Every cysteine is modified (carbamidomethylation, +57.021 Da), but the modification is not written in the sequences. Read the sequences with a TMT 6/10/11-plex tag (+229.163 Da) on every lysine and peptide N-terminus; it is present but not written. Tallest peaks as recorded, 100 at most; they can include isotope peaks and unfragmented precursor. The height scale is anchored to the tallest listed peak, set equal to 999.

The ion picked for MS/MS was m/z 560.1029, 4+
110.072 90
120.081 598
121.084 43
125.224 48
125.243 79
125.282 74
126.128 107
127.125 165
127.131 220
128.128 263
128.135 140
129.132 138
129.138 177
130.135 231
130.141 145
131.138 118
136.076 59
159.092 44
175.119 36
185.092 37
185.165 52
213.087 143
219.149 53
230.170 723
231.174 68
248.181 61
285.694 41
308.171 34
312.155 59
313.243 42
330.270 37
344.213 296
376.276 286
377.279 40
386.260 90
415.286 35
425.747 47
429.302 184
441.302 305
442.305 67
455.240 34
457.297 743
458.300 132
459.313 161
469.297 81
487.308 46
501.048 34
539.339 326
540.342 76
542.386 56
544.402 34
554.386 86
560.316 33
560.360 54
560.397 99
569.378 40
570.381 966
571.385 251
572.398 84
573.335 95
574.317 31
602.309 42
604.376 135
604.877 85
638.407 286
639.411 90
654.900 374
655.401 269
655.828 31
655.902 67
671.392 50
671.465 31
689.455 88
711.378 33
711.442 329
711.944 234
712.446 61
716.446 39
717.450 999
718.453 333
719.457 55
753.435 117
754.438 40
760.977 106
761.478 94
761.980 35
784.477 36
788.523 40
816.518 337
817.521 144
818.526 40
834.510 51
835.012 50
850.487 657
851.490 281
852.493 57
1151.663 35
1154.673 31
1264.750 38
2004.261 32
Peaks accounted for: 376.276 -> y(1) +K; 539.339 -> y(2) +Y; 638.407 -> y(3) +V; 753.435 -> y(4) +D; 850.487 -> y(5) +P; 425.747 -> y(5)²⁺; 604.376 -> y(6)²⁺ +K; 654.900 -> y(7)²⁺ +T; 711.442 -> y(8)²⁺ +I; 760.977 -> y(9)²⁺ +V; 834.510 -> y(10)²⁺ +F; 344.213 -> b(1) +N; 457.297 -> b(2) +I; 570.381 -> b(3) +L; 717.450 -> b(4) +F; 816.518 -> b(5) +V; 429.302 -> a(2); 542.386 -> a(3); 689.455 -> a(4); 788.523 -> a(5); 185.092 -> internal PD-CO; 213.087 -> internal PD; 312.155 -> internal PDV; 441.302 -> internal TK-H2O; 459.313 -> internal TK; 554.386 -> internal ITK-H2O; 572.398 -> internal ITK; 671.392 -> internal TKPD; 671.465 -> internal VITK; 120.081 -> Imm-F; 136.076 -> Imm-Y; 230.170 -> whole tag; 126.128 -> tag reporter; 127.125 -> tag reporter; 127.131 -> tag reporter; 128.128 -> tag reporter; 128.135 -> tag reporter; 129.132 -> tag reporter; 129.138 -> tag reporter; 130.135 -> tag reporter; 130.141 -> tag reporter; 131.138 -> tag reporter; 121.084 -> Imm-F+i; 231.174 -> whole tag+i; 377.279 -> y(1)+i; 442.305 -> internal TK-H2O+i; 458.300 -> b(2)+i; 540.342 -> y(2)+i; 571.385 -> b(3)+i; 604.877 -> y(6)²⁺+i; 639.411 -> y(3)+i; 655.401 -> y(7)²⁺+i; 655.902 -> y(7)²⁺+2i; 711.944 -> y(8)²⁺+i; 712.446 -> y(8)²⁺+2i; 718.453 -> b(4)+i; 719.457 -> b(4)+2i; 754.438 -> y(4)+i; 761.478 -> y(9)²⁺+i; 761.980 -> y(9)²⁺+2i; 817.521 -> b(5)+i; 818.526 -> b(5)+2i; 835.012 -> y(10)²⁺+i; 851.490 -> y(5)+i; 852.493 -> y(5)+2i
Proposed peptide: NILFVITKPDVYK (high)
PTMs: only the fixed ones; Molecular formula: C99[13C]12H180N19[15N]3O25; Calculated monoisotopic mass: 2236.3804 Da; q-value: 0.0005; Protein's organism: Gadus morhua

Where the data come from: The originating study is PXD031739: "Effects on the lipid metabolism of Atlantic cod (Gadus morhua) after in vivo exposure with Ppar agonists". The biological source of the sample is Gadus morhua. Juvenile male Atlantic cod were injected with the Ppar agonists WY-14,643 or GW501516 at low and high dose, or with solvent control. Liver proteomics with TMT 10-plex labelling was used to study effects on lipid metabolism. Experimental condition: material: liver. Digestion: trypsin. Mass spectrometer: Q Exactive. Fragmentation method: HCD.